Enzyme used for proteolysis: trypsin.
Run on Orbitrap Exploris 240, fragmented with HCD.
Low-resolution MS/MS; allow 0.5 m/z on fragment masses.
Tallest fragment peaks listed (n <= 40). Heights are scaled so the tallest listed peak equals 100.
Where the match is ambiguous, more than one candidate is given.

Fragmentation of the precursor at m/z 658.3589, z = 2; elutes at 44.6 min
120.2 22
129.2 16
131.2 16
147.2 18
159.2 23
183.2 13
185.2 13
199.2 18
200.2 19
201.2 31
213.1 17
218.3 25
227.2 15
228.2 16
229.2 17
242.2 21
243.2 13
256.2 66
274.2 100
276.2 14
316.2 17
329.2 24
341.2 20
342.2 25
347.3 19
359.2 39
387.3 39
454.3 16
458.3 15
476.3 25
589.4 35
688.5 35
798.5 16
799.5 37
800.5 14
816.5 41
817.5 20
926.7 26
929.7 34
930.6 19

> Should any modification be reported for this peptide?
No.

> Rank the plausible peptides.
ASDLIQVLEEAK
Certainty: 99%
Lower-ranked matches: none found

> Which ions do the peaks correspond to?
y1-H2O 129.2 | a2 131.2 | y1 147.2 | b2 159.2 | y2-H2O 200.2 | y2-NH3 201.2 | y2 218.3 | b3-H2O 256.2 | b3 274.2 | y3-H2O 329.2 | y3 347.3 | b4 387.3 | y4-H2O 458.3 | y4 476.3 | y5 589.4 | y6 688.5 | y7-H2O 798.5 | y7-NH3 799.5 | y7-NH3 M+1 800.5 | y7 816.5 | y7 M+1 817.5 | y8 929.7 | y8 M+1 930.6

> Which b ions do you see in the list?
b2, b3 and b4.

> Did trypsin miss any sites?
The peptide contains none.

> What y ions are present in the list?
y1, y2, y3, y4, y5, y6, y7 and y8.

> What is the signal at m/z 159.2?
Peak m/z 159.2 -> b2: the first 2 residues (AS), charge 1+.